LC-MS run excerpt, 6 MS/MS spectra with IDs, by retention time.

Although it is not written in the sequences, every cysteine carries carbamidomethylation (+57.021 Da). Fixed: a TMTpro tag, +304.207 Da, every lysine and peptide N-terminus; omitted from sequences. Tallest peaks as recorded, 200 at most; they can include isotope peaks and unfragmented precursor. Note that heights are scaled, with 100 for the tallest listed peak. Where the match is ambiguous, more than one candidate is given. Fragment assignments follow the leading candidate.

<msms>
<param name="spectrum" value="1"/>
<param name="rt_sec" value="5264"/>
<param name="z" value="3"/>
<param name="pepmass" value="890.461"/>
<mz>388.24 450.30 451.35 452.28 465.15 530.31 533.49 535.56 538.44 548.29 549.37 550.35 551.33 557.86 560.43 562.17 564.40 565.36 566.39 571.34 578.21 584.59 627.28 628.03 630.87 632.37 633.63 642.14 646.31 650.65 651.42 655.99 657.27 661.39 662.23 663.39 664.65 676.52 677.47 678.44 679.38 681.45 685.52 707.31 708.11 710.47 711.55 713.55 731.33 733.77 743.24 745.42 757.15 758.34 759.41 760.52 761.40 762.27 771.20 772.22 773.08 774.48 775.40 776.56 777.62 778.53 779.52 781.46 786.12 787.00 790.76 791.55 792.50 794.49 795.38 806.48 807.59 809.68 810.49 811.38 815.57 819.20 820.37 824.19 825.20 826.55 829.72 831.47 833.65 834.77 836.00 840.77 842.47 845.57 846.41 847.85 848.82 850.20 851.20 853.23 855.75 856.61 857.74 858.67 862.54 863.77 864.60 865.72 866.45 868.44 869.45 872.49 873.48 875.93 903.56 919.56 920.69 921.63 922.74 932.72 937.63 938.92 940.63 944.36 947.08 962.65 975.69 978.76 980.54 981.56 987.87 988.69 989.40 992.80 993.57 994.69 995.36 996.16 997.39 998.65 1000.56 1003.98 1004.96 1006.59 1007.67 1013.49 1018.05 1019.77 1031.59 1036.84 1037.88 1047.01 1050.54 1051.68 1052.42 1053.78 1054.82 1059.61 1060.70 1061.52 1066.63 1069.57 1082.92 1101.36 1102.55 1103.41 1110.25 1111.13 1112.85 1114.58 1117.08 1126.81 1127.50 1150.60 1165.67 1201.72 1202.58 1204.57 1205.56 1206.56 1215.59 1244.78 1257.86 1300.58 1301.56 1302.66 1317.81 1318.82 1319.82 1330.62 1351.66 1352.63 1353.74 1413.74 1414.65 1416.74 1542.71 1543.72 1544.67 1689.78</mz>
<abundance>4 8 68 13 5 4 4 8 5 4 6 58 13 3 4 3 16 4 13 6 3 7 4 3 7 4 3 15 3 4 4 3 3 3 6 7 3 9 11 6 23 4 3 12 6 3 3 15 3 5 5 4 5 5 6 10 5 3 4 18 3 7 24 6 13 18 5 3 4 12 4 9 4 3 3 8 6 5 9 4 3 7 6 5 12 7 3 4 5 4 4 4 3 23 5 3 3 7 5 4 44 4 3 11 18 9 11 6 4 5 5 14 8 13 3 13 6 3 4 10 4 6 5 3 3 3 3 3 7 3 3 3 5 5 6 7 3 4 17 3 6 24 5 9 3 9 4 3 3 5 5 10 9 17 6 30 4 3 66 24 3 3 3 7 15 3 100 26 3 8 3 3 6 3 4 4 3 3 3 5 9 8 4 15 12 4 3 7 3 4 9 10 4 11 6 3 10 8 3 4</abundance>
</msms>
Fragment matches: y1 at 451.35, y2 at 550.35, y4 at 778.53, y6 at 980.54, y7^2 at 564.40, b3 at 679.38, b6 at 1013.49, b7 at 1114.58, b9 at 1300.58, b10 at 1413.74, b10^2 at 707.31, b11 at 1542.71, b11^2 at 772.22, b12 at 1689.78, b12^2 at 845.57, b15^2 at 1003.98, b16^2 at 1060.70, b17^2 at 1110.25, y4-18 at 760.52, y9-18^2 at 676.52, b16-18^2 or y16-17^2 at 1051.68, y1 isotope at 452.28, y4-18 isotope at 761.40, y4 isotope at 779.52, y6 isotope at 981.56, b9 isotope at 1301.56, b10 isotope at 1414.65, b11 isotope at 1543.72
Top hit: MDQGNYTSVLEFSDDIVK
Certainty: 99%
Lower-ranked matches: none

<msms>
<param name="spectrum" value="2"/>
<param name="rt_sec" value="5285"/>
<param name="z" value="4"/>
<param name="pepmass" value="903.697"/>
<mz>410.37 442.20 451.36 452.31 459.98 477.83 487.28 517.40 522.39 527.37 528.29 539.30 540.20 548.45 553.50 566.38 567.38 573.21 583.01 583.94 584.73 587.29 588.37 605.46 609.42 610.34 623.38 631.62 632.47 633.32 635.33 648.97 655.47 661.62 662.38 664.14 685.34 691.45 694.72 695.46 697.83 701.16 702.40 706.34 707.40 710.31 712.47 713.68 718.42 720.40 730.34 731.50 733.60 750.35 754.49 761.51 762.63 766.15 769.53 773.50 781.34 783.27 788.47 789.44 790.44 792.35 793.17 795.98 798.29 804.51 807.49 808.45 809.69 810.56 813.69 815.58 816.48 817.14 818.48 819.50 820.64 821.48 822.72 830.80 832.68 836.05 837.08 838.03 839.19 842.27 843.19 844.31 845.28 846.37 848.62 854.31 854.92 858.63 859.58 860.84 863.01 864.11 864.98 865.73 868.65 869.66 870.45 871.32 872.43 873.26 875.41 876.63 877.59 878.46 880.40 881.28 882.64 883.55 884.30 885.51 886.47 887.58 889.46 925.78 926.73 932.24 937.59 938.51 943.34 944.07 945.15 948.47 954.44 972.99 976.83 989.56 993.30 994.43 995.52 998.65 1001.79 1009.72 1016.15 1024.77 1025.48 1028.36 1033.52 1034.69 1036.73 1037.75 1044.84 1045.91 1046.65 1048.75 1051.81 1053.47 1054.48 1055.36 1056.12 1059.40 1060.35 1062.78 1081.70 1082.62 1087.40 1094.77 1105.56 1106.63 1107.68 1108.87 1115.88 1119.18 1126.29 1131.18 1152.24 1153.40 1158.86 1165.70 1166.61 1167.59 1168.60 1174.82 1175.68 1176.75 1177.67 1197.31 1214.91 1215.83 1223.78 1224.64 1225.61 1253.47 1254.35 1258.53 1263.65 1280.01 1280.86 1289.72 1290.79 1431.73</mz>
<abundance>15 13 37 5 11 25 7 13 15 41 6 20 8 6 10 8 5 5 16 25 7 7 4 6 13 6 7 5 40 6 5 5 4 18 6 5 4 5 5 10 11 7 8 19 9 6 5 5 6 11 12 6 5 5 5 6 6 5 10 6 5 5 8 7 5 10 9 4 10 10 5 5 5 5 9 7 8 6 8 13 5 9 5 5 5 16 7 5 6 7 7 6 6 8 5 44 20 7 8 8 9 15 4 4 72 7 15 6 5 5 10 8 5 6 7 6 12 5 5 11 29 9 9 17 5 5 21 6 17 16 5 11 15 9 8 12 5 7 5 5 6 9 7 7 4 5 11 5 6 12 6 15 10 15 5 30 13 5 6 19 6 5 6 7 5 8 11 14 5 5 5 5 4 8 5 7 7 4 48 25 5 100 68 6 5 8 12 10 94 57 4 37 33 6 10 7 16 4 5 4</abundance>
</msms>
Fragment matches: y1 at 451.36, y2 at 522.39, y3 at 609.42, y4 at 769.53, y8 at 1258.53, y12^2 at 864.11, y13^2 at 937.59, y17^2 at 1174.82, y18^2 at 1223.78, b4 at 623.38, b7 at 954.44, b8 at 1053.47, b8^2 at 527.37, b9 at 1166.61, b10 at 1263.65, b10^2 at 632.47, y1 isotope at 452.31, y3 isotope at 610.34, b8 isotope at 1054.48, b9 isotope at 1167.59
Top hit: SGSSMEAVLPIM[Oxidation]SQFPEIETCVECSAK
Certainty: 90%
Lower-ranked matches: none

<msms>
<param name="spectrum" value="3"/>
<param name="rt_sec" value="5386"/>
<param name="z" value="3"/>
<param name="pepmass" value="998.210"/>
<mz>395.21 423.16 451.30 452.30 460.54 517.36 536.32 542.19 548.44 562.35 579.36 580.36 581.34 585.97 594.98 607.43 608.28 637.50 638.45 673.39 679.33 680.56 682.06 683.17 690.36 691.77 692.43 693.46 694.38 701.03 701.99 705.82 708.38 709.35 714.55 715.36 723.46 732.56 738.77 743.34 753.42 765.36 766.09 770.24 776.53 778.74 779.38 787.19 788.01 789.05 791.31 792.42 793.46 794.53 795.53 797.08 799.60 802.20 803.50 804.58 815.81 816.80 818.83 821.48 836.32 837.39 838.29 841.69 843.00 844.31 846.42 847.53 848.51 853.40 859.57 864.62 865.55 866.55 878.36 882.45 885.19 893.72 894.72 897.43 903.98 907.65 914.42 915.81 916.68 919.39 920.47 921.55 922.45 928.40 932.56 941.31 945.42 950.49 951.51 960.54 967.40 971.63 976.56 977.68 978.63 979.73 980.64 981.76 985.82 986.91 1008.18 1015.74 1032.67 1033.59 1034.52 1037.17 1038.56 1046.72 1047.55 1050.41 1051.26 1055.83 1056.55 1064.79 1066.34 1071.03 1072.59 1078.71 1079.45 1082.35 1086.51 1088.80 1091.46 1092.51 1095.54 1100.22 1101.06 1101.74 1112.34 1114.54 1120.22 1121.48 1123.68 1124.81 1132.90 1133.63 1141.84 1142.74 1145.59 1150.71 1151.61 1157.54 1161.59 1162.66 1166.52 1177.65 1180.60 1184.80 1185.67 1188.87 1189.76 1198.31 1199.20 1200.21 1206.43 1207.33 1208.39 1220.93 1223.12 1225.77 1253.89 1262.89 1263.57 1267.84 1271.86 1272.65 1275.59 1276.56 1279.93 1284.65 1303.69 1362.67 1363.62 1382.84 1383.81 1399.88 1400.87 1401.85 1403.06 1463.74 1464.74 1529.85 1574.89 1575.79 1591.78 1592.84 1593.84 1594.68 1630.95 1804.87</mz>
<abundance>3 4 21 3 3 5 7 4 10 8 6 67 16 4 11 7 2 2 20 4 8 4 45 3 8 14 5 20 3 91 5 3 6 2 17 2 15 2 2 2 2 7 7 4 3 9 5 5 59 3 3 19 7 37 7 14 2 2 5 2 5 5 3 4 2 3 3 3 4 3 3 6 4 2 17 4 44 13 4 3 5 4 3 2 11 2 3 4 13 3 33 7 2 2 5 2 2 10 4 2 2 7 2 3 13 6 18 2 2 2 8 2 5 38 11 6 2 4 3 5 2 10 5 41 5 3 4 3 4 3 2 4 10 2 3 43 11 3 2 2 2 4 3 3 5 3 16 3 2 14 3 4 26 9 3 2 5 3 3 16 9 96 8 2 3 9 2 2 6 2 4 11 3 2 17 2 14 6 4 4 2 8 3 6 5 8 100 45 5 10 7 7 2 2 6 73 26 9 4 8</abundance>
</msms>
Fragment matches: y1 at 451.30, y2 at 580.36, y3 at 693.46, y4 at 794.53, y5 at 865.55, y6 at 978.63, y8 at 1188.87, y8^2 at 594.98, y10 at 1400.87, y10^2 at 701.03, y11 at 1529.85, y12 at 1630.95, y13^2 at 859.57, y14^2 at 916.68, y15^2 at 980.64, b2 at 548.44, b3 at 679.33, b4 at 792.42, b5 at 920.47, b6 at 1033.59, b7 at 1161.59, b8 at 1275.59, b8^2 at 638.45, b9 at 1362.67, b9^2 at 682.06, b10 at 1463.74, b11 at 1592.84, b11^2 at 797.08, b13 at 1804.87, b16^2 at 1064.79, b17^2 at 1100.22, b18^2 at 1150.71, b19^2 at 1207.33, b20^2 at 1271.86, y2-18 at 562.35, y4-18 at 776.53, y5-18 at 847.53, b10-18^2 at 723.46, b11-18^2 at 788.01, b16-18^2 at 1055.83, b18-18^2 at 1141.84, b19-18^2 at 1198.31, b20-18^2 at 1262.89, y1 isotope at 452.30, y2 isotope at 581.34, y3 isotope at 694.38, b4 isotope at 793.46, y4 isotope at 795.53, y5 isotope at 866.55, b5 isotope at 921.55, y6 isotope at 979.73, b6 isotope at 1034.52, b7 isotope at 1162.66, y8 isotope at 1189.76, b8 isotope at 1276.56, b9 isotope at 1363.62, y10 isotope at 1401.85, b10 isotope at 1464.74, b11 isotope at 1593.84
Top hit: DQMLQIQNSTEPDPLLATLEK
Certainty: 99%
Lower-ranked matches: none

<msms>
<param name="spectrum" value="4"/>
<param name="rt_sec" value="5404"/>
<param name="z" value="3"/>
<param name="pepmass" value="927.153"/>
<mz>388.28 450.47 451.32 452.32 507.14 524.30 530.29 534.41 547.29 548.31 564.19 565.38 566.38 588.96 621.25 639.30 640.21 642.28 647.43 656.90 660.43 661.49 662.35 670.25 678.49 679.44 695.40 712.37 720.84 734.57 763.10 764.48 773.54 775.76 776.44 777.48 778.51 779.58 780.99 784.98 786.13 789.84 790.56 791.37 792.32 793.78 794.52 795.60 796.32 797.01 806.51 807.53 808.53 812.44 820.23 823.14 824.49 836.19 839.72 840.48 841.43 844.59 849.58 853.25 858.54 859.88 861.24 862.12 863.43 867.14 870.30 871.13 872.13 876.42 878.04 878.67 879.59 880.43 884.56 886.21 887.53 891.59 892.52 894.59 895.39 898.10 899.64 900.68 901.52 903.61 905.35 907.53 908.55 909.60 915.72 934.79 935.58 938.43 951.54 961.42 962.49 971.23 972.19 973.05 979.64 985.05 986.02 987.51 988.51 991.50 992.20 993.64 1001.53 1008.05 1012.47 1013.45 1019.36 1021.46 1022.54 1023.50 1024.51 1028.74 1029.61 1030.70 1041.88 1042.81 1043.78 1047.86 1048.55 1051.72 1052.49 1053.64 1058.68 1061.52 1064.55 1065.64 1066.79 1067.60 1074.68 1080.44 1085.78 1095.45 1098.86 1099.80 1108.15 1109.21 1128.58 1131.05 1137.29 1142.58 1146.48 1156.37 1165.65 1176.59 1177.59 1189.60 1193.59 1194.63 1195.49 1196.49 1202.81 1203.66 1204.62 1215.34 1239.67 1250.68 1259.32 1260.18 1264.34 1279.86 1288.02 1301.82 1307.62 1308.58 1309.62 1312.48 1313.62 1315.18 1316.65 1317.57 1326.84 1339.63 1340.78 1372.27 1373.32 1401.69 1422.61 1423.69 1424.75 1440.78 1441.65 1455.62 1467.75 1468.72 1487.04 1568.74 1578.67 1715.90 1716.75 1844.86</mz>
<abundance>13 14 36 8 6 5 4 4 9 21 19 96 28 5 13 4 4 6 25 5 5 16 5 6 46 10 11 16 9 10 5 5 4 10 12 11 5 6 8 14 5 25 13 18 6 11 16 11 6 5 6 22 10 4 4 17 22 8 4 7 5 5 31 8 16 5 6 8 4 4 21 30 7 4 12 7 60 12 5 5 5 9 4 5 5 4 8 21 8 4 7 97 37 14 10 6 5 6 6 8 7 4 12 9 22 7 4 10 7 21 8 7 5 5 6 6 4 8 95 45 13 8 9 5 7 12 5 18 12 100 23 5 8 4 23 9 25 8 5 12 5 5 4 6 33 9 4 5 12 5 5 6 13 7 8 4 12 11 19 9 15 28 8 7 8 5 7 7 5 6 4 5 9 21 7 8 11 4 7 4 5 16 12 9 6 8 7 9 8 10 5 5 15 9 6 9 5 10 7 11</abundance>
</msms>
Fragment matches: y1 at 451.32, y2 at 565.38, y3 at 678.49, y4 at 807.53, y6 at 1064.55, y9 at 1440.78, y9^2 at 720.84, y12^2 at 879.59, y14^2 at 993.64, b3 at 647.43, b4 at 794.52, b5 at 907.53, b6 at 1022.54, b8 at 1176.59, b9 at 1339.63, b10 at 1467.75, b10^2 at 734.57, b11 at 1568.74, b11^2 at 784.98, b12 at 1715.90, b12^2 at 858.54, b13 at 1844.86, b15^2 at 1051.72, b16^2 at 1108.15, y2-17 at 548.31, y3-18 at 660.43, b12-18^2 at 849.58, b9-18^2 or y3-17 at 661.49, y1 isotope at 452.32, y2 isotope at 566.38, y3 isotope at 679.44, y4 isotope at 808.53, b5 isotope at 908.55, b6 isotope at 1023.50, y6 isotope at 1065.64, b9 isotope at 1340.78, y9 isotope at 1441.65, b10 isotope at 1468.72, b12 isotope at 1716.75
Top hit: DNIFIDPGYQTFEQELNK
Certainty: 99%
Lower-ranked matches: none

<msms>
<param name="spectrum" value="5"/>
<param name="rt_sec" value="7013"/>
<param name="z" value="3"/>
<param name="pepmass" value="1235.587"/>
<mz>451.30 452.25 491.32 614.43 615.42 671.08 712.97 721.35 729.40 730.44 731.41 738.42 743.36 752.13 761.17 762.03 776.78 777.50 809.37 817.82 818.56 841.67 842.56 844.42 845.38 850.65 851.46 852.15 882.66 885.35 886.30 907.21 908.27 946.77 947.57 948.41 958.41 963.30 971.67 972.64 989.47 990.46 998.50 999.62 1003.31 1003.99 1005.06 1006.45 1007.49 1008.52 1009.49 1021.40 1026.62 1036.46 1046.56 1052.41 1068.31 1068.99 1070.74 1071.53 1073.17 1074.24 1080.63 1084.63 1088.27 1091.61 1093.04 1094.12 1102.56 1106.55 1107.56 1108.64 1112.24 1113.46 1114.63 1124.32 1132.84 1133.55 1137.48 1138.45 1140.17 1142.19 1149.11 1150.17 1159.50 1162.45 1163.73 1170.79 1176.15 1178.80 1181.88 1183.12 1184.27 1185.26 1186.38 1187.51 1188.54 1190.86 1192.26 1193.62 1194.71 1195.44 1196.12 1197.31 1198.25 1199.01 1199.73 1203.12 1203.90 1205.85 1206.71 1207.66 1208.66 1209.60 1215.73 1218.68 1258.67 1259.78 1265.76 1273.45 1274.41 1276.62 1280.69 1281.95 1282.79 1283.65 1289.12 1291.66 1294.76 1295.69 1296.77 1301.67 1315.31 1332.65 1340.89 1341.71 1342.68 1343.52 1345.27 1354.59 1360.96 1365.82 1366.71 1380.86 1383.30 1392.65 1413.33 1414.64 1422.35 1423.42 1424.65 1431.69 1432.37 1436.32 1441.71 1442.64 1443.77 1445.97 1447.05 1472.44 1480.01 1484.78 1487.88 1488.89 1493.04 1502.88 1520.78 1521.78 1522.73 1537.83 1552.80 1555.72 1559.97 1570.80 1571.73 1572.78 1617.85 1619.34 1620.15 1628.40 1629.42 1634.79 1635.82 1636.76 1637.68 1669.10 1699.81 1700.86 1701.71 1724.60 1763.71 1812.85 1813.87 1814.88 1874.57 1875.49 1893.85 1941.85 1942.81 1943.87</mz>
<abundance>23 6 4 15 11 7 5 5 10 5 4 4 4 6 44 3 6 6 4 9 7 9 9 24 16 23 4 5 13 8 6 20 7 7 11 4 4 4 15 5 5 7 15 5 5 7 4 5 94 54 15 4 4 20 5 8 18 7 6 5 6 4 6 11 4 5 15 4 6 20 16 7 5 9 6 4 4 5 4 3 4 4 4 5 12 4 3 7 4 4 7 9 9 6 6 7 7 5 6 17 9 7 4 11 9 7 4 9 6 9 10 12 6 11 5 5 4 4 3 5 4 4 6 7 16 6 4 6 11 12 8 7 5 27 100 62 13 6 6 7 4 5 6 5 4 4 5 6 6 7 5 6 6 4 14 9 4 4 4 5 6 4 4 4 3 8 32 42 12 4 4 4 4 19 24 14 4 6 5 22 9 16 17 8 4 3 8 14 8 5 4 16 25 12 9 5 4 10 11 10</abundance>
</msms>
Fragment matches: y1 at 451.30, y2 at 614.43, y3 at 729.40, y4 at 844.42, y5 at 1007.49, y6 at 1106.55, y7 at 1207.66, y8 at 1294.76, y10 at 1520.78, y10^2 at 761.17, y11 at 1634.79, y12^2 at 882.66, y15^2 at 1068.31, y17^2 at 1183.12, b1 at 491.32, b3 at 738.42, b4 at 885.35, b5 at 998.50, b6 at 1113.46, b9 at 1441.71, b10 at 1570.80, b11 at 1699.81, b12 at 1812.85, b12^2 at 907.21, b13 at 1941.85, b13^2 at 971.67, b14^2 at 1036.46, b15^2 at 1093.04, y5-18 at 989.47, y8-18 at 1276.62, b7-18 at 1209.60, b20-18^2 at 1340.89, y1 isotope at 452.25, y3 isotope at 730.44, y4 isotope at 845.38, b5 isotope at 999.62, y5 isotope at 1008.52, y6 isotope at 1107.56, b6 isotope at 1114.63, y7 isotope at 1208.66, b9 isotope at 1442.64, y11 isotope at 1635.82, b13 isotope at 1942.81
Top hit: WCSFLDNLTEELEENPESTVYDDYK
Certainty: 99%
Lower-ranked matches: none

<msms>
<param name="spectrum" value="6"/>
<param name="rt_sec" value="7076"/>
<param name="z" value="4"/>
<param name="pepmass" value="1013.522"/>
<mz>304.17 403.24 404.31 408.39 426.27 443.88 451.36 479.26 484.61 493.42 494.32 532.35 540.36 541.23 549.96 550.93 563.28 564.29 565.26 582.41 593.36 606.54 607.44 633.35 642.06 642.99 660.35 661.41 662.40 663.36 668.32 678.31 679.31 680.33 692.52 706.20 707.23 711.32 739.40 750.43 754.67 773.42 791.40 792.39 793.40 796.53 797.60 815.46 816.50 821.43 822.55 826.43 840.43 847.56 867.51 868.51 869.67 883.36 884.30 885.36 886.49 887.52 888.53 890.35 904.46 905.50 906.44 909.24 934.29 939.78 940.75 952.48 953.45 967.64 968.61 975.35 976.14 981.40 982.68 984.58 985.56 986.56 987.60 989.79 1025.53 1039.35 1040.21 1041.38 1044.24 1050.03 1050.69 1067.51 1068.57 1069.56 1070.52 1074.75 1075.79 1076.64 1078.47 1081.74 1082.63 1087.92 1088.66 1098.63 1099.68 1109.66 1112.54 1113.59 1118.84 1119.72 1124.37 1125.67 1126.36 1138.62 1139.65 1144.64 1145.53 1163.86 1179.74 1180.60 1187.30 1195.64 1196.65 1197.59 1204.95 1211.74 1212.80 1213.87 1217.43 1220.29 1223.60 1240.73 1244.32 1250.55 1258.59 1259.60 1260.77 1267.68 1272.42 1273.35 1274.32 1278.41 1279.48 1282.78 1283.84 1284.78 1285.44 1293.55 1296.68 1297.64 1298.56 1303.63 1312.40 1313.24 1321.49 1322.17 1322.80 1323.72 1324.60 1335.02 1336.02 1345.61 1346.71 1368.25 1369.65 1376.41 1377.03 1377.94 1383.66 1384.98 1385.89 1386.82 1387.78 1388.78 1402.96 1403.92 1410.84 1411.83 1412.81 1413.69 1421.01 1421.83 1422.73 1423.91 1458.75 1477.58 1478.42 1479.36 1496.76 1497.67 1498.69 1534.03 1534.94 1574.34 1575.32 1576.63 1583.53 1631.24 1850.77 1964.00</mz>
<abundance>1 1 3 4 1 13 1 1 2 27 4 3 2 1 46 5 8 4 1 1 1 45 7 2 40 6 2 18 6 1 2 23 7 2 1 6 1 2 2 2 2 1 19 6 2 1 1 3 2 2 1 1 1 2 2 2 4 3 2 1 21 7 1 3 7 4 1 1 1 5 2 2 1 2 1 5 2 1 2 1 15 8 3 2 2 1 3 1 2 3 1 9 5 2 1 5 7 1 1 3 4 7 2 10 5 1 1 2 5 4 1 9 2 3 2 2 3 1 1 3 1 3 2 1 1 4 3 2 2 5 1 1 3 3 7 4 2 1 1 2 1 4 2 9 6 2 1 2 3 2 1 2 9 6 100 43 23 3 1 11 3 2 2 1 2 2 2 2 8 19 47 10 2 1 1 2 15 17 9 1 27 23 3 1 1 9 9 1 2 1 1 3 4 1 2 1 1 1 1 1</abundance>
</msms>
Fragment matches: y4 at 563.28, y5 at 678.31, y6 at 791.40, y7 at 904.46, y8 at 1067.51, y10 at 1296.68, y11 at 1383.66, y12 at 1496.76, y22^2 at 1244.32, y24^2 at 1321.49, y25^2 at 1384.98, y26^2 at 1421.01, y27^2 at 1477.58, b1 at 404.31, b2 at 532.35, b3 at 661.41, b5 at 815.46, b6 at 886.49, b7 at 985.56, b7^2 at 493.42, b8 at 1098.63, b8^2 at 549.96, b9 at 1211.74, b9^2 at 606.54, b10 at 1282.78, b10^2 at 642.06, b11 at 1410.84, b24^2 at 1335.02, y24-18^2 at 1312.40, y26-18^2 at 1411.83, b6^2 or y7-18^2 at 443.88, y4 isotope at 564.29, b3 isotope at 662.40, y5 isotope at 679.31, y6 isotope at 792.39, b5 isotope at 816.50, y7 isotope at 905.50, b7 isotope at 986.56, y8 isotope at 1068.57, b8 isotope at 1099.68, b9 isotope at 1212.80, b10 isotope at 1283.84, y10 isotope at 1297.64, y12 isotope at 1497.67
Top hit: VQEPGAVLLAQPGEALAEASGDFISTQYILDCVER
Certainty: 99%
Lower-ranked matches: none

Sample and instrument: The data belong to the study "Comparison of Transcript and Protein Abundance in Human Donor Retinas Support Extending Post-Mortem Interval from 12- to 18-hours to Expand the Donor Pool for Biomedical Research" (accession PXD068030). Organism of origin: Homo sapiens. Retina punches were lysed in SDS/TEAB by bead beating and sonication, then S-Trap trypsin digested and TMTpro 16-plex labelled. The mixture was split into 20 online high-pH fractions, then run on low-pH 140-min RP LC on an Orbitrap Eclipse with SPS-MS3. Experimental condition: material: retina (macular punch inferior to fovea); mixed in multiplex: post-mortem interval 12 h and 18 h, 7 donors; fraction: high pH fraction 26% acetonitrile. Proteins were proteolysed with trypsin. Which instrument and fragmentation? Orbitrap Eclipse and CID. MS2 resolution: low (0.5 m/z tolerance).